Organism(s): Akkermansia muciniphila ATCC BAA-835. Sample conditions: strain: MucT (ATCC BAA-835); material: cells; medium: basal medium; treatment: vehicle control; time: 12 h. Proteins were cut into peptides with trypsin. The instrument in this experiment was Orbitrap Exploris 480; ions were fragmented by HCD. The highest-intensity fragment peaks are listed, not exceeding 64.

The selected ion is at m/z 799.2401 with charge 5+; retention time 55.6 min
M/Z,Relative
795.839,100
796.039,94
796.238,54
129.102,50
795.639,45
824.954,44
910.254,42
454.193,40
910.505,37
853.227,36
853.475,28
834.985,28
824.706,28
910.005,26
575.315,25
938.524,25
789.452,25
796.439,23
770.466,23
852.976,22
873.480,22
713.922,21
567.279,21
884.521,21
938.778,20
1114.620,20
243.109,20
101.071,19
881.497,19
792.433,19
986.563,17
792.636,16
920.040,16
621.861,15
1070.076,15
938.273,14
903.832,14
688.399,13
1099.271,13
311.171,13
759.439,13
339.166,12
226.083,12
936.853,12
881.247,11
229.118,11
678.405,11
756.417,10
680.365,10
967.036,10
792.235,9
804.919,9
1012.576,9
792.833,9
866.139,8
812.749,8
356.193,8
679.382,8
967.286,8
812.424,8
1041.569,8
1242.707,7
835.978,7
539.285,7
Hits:
1. QNIDLISSANKVLDDVKDNAAVEIAIKQLNALTQQAK: near certain
PTMs: none
Formula: C172H295N49O59
Share of listed intensity explained: 64%
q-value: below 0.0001
Protein: Uncharacterized protein (Amuc_1213, B2URF3)
Protein's organism: Akkermansia muciniphila
Matched peaks: parent-NH3^5 (795.839) | parent-NH3^5 isotope (796.039) | parent-NH3^5 2nd isotope (796.238) | y1-H2O (129.102) | parent-H2O^5 (795.639) | b4-NH3 (454.193) | y15++ (834.985) | y5 (575.315) | y22+++ (789.452) | parent-NH3^5 3rd isotope (796.439) | y14++ (770.466) | y8 (873.480) | y13++ (713.922) | b5-NH3 (567.279) | y16++ (884.521) | y10 (1114.620) | b2 (243.109) | a1 (101.071) | y9 (986.563) | y17++ (920.040) | y11++ (621.861) | y25+++ (903.832) | y6 (688.399) | y31+++ (1099.271) | y7 (759.439) | b3-NH3 (339.166) | b2-NH3 (226.083) | y26+++ (936.853) | int(ID) (229.118) | y12++ (678.405) | b6-NH3 (680.365) | b15-H2O++ (804.919) | y19++ (1012.576) | y24+++ (866.139) | b3 (356.193) | b6-H2O (679.382) | y11 (1242.707)